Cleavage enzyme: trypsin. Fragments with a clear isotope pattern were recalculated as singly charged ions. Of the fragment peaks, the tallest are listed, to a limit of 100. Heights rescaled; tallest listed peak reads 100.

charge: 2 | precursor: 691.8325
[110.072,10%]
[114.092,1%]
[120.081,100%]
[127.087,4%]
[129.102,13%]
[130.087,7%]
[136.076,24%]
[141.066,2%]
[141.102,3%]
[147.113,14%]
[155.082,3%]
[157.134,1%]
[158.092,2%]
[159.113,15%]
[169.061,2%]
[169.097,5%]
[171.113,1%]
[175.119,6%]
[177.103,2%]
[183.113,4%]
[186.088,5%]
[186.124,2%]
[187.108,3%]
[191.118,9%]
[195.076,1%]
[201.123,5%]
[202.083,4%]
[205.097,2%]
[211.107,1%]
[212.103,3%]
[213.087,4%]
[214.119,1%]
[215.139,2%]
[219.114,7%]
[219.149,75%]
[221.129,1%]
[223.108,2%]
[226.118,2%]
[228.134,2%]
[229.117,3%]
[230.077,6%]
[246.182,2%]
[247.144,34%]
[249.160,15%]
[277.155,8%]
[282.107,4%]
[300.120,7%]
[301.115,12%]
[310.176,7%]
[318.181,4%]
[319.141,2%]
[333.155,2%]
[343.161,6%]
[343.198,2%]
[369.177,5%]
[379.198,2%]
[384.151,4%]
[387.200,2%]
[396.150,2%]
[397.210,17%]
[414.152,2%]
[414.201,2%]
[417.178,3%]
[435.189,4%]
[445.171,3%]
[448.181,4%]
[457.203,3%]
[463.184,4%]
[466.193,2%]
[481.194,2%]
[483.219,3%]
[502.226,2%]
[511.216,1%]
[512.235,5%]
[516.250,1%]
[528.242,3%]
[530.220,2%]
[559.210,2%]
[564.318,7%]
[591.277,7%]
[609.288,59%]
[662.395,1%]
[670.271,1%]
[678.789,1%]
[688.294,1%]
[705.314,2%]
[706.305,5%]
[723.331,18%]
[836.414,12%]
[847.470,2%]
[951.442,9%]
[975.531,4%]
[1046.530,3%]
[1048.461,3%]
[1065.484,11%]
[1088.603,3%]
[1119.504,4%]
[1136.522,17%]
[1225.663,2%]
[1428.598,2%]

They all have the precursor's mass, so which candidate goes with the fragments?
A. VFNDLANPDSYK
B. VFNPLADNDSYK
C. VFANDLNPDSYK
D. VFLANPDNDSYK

Choose C, VFANDLNPDSYK. Matched b and y ions stand at 8 for A, 6 for B, 12 for C and 6 for D.

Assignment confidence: 99%
Fragment assignments: immonium F = 120.081, y1-H2O+ = 129.102, y1-NH3+ = 130.087, immonium Y = 136.076, y1+ = 147.113, internal AN-CO = 158.092, internal AN = 186.088, internal FA-CO = 191.118, internal DL-CO = 201.123, internal ND-CO = 202.083, internal NP = 212.103, internal PD = 213.087, internal FA = 219.114, a2+ = 219.149, internal LN = 228.134, internal DL = 229.117, internal ND = 230.077, b2+ = 247.144, internal PDS-H2O = 282.107, internal PDS = 300.120, internal AND = 301.115, y2+ = 310.176, b3+ = 318.181, internal FAN = 333.155, internal NDL = 343.161, y3-H2O+ = 379.198, y3+ = 397.210, internal ANDL = 414.201, internal FAND = 448.181, internal NDLN = 457.203, internal PDSY = 463.184, y4+ = 512.235, b5-NH3+ = 530.220, y5-H2O+ = 591.277, y5+ = 609.288, y6-H2O+ = 705.314, y6-NH3+ = 706.305, y6+ = 723.331, y7+ = 836.414, y8+ = 951.442, y9-NH3+ = 1048.461, y9+ = 1065.484, y10-NH3+ = 1119.504, y10+ = 1136.522